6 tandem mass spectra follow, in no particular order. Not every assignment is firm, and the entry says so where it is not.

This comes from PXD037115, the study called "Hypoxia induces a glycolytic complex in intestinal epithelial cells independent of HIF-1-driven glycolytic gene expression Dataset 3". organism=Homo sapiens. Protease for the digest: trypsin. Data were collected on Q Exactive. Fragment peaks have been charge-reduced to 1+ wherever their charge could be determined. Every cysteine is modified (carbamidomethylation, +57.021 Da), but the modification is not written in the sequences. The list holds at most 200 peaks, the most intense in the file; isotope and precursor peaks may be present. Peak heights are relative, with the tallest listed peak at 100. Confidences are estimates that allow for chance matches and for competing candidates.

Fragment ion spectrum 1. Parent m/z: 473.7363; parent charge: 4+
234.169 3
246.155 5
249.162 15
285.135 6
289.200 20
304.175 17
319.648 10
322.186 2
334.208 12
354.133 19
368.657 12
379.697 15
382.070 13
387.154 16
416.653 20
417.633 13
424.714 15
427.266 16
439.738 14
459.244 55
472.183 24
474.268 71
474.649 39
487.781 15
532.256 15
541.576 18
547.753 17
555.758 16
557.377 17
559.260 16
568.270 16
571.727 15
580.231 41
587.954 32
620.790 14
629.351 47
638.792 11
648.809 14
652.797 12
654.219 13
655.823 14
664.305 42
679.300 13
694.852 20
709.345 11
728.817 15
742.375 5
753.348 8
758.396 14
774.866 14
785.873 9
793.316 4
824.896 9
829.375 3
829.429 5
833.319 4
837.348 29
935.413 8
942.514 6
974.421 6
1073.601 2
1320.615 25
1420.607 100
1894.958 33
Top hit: IGGVQQDTILAEGLHFR + a calcium ion in place of two protons (+37.947 Da) (site open)
Conf.: 90%
Protein match: Prohibitin-2 (PHB2, Q99623); Organism: Homo sapiens
Assignments: 459.24 -> y(3), 629.35 -> y(5), 837.35 -> b(8), 1320.62 -> b(13), 304.18 -> y(2)-H2O, 379.70 -> y(6)++, 774.87 -> y(13)-NH3++, 758.40 -> y(6), 785.87 -> b(15)++, 942.51 -> y(8), 829.43 -> y(7), 322.19 -> y(2)

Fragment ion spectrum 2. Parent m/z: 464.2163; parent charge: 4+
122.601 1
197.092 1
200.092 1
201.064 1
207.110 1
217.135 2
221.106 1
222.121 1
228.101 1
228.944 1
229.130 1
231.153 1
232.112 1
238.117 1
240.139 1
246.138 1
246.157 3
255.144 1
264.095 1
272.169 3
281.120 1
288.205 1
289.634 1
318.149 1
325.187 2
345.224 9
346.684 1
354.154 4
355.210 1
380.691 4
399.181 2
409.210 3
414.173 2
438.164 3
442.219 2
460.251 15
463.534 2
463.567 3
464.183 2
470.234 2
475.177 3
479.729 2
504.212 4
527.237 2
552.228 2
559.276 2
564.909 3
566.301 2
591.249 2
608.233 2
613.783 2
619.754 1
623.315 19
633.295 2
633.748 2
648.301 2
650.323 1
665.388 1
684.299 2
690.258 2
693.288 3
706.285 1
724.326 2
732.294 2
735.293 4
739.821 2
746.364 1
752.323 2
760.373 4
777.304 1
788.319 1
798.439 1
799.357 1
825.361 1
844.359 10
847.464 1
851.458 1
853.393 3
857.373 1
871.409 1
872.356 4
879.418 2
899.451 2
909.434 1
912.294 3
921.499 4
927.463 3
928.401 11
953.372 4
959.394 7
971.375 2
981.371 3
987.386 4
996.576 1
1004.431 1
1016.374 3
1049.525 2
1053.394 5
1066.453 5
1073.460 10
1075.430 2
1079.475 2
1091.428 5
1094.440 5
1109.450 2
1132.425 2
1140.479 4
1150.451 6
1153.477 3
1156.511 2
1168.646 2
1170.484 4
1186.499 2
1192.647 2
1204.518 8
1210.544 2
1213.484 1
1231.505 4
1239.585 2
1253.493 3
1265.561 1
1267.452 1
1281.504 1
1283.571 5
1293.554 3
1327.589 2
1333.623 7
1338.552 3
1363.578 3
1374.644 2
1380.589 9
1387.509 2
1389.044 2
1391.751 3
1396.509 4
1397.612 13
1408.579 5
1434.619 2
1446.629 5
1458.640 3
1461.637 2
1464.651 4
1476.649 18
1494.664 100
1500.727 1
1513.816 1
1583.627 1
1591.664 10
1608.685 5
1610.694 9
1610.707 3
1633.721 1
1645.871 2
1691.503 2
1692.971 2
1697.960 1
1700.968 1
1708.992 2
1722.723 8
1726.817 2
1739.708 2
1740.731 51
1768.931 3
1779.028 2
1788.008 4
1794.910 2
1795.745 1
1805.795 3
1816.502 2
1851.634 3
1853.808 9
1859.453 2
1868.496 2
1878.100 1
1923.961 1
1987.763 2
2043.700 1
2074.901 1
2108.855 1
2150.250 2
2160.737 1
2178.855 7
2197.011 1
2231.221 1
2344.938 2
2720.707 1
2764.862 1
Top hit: IMDPNIVGSEHYDVAR and a potassium ion in place of a proton (+37.956 Da), position not fixed by the fragments
Conf.: 90%
Protein match: ATP synthase F(1) complex subunit beta, mitochondrial (ATP5F1B, P06576); Organism: Homo sapiens
Assignments: 1494.66 -> y(13), 1740.73 -> y(15), 623.32 -> y(5), 1476.65 -> y(13)-H2O, 460.25 -> y(4), 1397.61 -> y(12), 1591.66 -> b(14)-NH3, 345.22 -> y(3), 1380.59 -> y(12)-NH3, 1722.72 -> y(15)-H2O, 1053.39 -> y(9)-H2O, 1094.44 -> b(10), 1608.69 -> b(14), 1283.57 -> y(11), 1231.51 -> b(11), 1170.48 -> y(10), 380.69 -> y(6)++, 760.37 -> y(6), 1153.48 -> y(10)-NH3, 927.46 -> b(9), 246.16 -> y(2), 633.30 -> y(11)-H2O++, 325.19 -> int(PNI), 217.14 -> a(2), 909.43 -> b(9)-H2O, 1265.56 -> y(11)-H2O, 1213.48 -> b(11)-H2O, 229.13 -> y(2)-NH3

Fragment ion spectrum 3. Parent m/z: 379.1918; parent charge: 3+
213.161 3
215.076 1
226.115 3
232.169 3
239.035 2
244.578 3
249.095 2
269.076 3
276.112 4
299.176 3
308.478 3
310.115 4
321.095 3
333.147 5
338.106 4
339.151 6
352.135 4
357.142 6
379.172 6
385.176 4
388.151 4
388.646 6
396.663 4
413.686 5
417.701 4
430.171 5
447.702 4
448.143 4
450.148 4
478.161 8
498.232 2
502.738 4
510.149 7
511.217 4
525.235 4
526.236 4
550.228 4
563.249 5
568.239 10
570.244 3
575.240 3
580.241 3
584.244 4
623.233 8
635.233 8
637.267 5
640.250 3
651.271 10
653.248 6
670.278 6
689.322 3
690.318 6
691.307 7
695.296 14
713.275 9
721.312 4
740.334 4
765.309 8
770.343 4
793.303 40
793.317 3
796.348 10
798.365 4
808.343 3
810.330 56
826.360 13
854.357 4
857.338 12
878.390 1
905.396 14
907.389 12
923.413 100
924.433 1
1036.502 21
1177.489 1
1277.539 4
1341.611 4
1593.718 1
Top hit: VLPGVDALSNI with a calcium ion in place of two protons (+37.947 Da) (unlocalised)
Conf.: 90%
Protein match: Phosphoglycerate kinase 1 (PGK1, P00558); Organism: Homo sapiens
Assignments: 923.41 -> y(9), 1036.50 -> y(10), 905.40 -> y(9)-H2O, 826.36 -> y(8), 478.16 -> int(PGVD[+37.9469]A), 653.25 -> y(6)-NH3, 690.32 -> b(7), 670.28 -> y(6), 338.11 -> int(D[+37.9469]AL), 808.34 -> y(8)-H2O, 308.48 -> y(9)+++, 213.16 -> b(2)

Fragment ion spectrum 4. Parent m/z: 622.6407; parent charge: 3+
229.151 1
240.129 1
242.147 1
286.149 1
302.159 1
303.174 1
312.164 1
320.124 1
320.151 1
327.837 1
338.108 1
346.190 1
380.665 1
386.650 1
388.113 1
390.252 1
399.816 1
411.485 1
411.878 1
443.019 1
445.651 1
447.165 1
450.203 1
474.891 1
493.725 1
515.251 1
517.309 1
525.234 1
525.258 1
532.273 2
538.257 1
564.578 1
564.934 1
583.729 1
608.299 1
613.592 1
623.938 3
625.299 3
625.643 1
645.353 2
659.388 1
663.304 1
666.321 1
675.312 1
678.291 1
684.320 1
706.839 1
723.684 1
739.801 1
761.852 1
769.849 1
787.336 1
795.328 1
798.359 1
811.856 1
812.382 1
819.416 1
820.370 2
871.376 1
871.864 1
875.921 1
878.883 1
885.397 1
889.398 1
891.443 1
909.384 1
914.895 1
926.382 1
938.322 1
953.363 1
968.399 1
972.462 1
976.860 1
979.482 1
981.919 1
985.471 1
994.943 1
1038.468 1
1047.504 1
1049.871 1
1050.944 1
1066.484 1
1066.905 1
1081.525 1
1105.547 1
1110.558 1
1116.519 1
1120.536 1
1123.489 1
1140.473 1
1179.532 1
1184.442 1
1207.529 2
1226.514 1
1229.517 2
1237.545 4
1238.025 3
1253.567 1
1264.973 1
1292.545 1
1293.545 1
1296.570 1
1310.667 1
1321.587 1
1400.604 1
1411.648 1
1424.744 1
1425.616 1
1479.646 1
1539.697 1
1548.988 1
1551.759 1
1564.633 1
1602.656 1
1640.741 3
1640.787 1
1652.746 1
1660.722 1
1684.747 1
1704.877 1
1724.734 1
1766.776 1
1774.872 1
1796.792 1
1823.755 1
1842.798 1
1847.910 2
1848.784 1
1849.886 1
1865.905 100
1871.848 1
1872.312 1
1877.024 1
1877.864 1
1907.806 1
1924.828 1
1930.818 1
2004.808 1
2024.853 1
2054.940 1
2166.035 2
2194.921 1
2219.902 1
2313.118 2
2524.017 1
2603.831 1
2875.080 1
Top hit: LITIEINPDCAAITQR + a calcium ion in place of two protons (+37.947 Da) (site open)
Conf.: 40%
Assignments: 1865.91 -> p, 820.37 -> y(14)++, 1207.53 -> b(10), 769.85 -> y(13)++, 1425.62 -> y(12), 1047.50 -> b(9), 583.73 -> y(10)-NH3++, 659.39 -> y(6), 819.42 -> y(7), 517.31 -> y(4), 1179.53 -> a(10), 811.86 -> y(14)-NH3++, 303.17 -> y(2), 1296.57 -> y(11), 286.15 -> y(2)-NH3

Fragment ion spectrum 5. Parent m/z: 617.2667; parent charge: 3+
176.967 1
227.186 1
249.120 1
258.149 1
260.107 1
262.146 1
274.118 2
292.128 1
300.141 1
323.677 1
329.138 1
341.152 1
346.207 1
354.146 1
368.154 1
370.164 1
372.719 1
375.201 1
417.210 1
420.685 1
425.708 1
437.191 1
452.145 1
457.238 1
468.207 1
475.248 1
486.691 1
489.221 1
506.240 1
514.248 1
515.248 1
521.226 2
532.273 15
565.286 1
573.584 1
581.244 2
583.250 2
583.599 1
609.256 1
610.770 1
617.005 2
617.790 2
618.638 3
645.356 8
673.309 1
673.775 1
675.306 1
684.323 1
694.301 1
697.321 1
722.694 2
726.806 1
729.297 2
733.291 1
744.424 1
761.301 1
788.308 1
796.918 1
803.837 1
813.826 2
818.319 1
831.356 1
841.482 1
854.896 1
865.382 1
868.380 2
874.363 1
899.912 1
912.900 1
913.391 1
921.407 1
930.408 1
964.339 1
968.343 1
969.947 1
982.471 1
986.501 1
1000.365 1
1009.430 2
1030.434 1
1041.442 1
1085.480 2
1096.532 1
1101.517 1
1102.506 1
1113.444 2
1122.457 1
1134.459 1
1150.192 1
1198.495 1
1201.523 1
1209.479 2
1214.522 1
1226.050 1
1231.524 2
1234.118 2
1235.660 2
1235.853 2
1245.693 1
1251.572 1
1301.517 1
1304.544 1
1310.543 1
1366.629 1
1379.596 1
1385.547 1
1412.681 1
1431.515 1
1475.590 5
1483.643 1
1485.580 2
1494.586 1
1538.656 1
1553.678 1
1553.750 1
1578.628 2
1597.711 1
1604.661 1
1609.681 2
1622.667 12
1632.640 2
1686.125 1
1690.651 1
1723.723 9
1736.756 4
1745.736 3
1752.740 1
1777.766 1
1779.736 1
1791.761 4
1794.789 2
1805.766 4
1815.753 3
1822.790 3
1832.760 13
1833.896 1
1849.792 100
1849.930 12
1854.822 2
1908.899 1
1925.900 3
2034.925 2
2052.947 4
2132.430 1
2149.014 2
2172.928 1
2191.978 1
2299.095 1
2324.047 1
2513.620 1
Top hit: NLFEDQNTLTSICEK plus a calcium ion in place of two protons (+37.947 Da), site not determined
Conf.: 40%
Assignments: 1849.79 -> p, 1622.67 -> y(13), 1475.59 -> y(12), 729.30 -> y(12)-H2O++, 1113.44 -> b(9), 868.38 -> y(14)++, 1214.52 -> b(10), 1301.52 -> b(11), 1000.37 -> b(8), 1604.66 -> y(13)-H2O, 673.78 -> y(11)++, 375.20 -> b(3), 417.21 -> y(7)-NH3++, 258.15 -> y(2)-H2O

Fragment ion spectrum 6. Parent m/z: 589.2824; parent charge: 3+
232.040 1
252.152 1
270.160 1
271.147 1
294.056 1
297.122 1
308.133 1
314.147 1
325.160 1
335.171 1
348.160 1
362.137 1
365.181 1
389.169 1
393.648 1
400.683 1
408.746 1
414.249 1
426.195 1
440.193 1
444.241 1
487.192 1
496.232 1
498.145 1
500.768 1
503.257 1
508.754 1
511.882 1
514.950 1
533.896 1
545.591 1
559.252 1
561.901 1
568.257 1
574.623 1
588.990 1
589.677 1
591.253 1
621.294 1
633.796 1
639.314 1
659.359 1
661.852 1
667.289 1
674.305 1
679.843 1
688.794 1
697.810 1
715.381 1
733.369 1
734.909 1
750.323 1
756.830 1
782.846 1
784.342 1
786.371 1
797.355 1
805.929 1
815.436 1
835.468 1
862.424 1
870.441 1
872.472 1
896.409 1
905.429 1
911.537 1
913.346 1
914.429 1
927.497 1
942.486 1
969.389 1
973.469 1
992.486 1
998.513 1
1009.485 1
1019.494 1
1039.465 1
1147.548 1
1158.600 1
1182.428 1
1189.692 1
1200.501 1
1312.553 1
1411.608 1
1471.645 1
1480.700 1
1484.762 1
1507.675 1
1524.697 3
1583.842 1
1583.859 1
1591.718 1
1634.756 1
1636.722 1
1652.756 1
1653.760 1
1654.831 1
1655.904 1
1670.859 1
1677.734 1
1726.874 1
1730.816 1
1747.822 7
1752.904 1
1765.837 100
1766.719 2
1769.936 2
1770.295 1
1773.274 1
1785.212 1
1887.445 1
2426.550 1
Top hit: IQLVEEELDRAQER, carrying a calcium ion in place of two protons (+37.947 Da) at an undetermined site
Conf.: 40%
Assignments: 1765.84 -> p, 1524.70 -> y(12), 1653.76 -> y(13) 13C, 621.29 -> b(5), 1652.76 -> y(13), 1591.72 -> b(13), 508.75 -> y(8)++, 1411.61 -> y(11), 998.51 -> y(8)-H2O, 1634.76 -> y(13)-H2O, 659.36 -> y(5), 503.26 -> y(4), 750.32 -> b(6), 1312.55 -> y(10), 697.81 -> y(11)-NH3++, 1507.68 -> y(12)-NH3, 444.24 -> y(7)++, 870.44 -> y(7)-NH3